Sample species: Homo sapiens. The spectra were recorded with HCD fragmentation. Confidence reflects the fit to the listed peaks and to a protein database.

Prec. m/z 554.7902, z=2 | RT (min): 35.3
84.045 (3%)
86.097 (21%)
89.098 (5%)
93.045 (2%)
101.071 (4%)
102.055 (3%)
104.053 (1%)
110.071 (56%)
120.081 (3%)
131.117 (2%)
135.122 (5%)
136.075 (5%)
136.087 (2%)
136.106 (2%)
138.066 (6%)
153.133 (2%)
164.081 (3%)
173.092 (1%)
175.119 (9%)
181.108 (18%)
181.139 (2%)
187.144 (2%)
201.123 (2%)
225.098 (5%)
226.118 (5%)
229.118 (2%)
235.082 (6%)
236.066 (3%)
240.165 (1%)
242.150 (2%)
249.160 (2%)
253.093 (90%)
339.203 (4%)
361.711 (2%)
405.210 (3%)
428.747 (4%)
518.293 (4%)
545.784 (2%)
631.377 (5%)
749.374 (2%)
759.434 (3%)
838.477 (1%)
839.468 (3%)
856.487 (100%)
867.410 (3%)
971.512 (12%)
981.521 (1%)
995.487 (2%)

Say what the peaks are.
immonium E-H2O 84.045, immonium L/I 86.097, immonium Q 101.071, immonium E 102.055, immonium H 110.071, y1 175.119, a2 225.098, internal PQ 226.118, b2-H2O 235.082, internal QL 242.150, b2 253.093, internal PQL 339.203, y3 405.210, y7(2+) 428.747, y4 518.293, precursor-H2O(2+) 545.784, y5 631.377, y6 759.434, y7-H2O 838.477, y7-NH3 839.468, y7 856.487, y8 971.512

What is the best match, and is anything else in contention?
HDPQLLTER
Reliability: 0.99

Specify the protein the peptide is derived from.
Aspartate--tRNA ligase, cytoplasmic (DARS1, P14868), residues 433 to 441.